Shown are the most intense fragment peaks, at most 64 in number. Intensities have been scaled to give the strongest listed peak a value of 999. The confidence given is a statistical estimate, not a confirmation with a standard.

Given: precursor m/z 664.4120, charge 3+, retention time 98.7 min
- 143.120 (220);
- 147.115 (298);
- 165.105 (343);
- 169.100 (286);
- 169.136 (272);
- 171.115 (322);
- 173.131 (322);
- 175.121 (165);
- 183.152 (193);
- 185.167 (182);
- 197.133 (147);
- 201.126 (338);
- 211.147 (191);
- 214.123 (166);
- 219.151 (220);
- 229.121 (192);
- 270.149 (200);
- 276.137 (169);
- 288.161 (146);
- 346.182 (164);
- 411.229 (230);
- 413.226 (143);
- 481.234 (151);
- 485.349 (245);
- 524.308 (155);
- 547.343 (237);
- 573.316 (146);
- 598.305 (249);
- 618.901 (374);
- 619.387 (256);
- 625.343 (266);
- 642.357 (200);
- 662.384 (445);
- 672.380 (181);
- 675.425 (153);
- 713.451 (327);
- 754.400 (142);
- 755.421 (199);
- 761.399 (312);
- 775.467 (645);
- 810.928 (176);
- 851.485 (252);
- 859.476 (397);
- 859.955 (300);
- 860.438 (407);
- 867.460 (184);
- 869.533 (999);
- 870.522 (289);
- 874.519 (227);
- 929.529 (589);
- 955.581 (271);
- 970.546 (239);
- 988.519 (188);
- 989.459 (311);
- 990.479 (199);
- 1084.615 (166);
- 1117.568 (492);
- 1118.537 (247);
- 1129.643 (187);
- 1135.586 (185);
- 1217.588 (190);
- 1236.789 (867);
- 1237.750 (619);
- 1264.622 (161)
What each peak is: none
Likeliest peptide: not identified

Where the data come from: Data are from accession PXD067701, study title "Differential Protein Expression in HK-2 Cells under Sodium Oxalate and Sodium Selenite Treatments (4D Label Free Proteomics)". Material from Homo sapiens was analysed. Sample conditions: strain: HK-2; material: cells. Cleaved with trypsin. The measurements used Q Exactive as the mass spectrometer and HCD for fragmentation.